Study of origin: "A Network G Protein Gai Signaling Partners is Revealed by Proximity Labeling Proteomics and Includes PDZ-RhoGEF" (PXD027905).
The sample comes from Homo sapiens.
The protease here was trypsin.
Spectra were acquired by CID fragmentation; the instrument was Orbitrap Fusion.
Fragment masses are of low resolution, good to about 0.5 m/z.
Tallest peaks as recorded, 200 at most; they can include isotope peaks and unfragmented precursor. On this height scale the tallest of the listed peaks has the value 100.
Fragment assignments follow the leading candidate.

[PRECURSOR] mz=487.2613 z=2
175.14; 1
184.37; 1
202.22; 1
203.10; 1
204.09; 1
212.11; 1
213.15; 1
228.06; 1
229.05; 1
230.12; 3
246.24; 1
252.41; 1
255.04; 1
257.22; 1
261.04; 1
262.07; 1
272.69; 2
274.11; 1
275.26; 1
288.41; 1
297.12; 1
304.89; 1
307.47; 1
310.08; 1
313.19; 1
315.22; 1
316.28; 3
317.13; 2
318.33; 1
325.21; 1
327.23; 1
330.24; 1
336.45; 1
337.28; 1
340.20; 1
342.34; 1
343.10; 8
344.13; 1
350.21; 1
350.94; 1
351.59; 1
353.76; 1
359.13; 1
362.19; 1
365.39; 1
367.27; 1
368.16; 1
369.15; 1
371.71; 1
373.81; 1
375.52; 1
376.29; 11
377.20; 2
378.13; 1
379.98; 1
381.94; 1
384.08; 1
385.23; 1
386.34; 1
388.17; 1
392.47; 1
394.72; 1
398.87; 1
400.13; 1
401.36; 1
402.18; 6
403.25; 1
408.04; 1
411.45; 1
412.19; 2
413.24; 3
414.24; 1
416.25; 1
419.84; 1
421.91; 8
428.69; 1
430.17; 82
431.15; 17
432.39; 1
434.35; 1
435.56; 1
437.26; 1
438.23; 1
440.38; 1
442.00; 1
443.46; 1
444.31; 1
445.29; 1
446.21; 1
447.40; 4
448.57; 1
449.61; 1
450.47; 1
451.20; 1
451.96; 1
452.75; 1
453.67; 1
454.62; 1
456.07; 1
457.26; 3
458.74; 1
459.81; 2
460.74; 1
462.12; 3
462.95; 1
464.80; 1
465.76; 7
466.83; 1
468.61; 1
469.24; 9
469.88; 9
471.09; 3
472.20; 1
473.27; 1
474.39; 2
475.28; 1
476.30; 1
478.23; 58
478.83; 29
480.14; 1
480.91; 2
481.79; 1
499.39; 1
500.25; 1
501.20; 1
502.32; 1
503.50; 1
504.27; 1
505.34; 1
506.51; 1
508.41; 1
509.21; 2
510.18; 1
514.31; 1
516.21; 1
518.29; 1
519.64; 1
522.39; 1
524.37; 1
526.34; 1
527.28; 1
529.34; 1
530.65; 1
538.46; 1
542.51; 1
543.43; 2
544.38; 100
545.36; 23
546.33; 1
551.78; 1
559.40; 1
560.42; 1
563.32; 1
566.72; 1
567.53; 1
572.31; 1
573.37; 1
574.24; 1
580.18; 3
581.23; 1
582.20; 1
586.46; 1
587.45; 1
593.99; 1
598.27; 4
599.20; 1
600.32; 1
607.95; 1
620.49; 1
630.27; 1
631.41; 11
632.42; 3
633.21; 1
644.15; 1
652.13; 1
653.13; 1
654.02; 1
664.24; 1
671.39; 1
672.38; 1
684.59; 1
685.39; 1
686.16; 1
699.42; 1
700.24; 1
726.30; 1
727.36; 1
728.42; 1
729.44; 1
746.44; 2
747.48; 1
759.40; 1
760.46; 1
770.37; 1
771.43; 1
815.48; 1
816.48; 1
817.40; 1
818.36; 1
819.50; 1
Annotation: y1 at 376.29, y2 at 447.40, y3 at 544.38, y4 at 631.41, y4++ at 316.28, y5 at 746.44, b3 at 343.10, b4 at 430.17, b6 at 598.27, y6-H2O++ at 421.91, b4-H2O at 412.19, b4-NH3 at 413.24, b5-H2O at 509.21, b6-H2O at 580.18, a4 at 402.18, p-H2O++ at 478.23, y1 M+1 at 377.20, b4-NH3 M+1 at 414.24, b4 M+1 at 431.15, y2 M+1 at 448.57, b5-H2O M+1 at 510.18, y3 M+1 at 545.36, b6-H2O M+1 at 581.23, b6 M+1 at 599.20, y4 M+1 at 632.42, y5 M+1 at 747.48
Rank 1: [+42.0106]-ANDSPAK[+229.1629]
Reliability: very strong, 99%
Alternatives: -
Chemical formula: C38[13C]4H69N10[15N]O15 | Calculated monoisotopic mass: 972.5079 Da | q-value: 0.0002 | Precursor neutral mass: 972.508 Da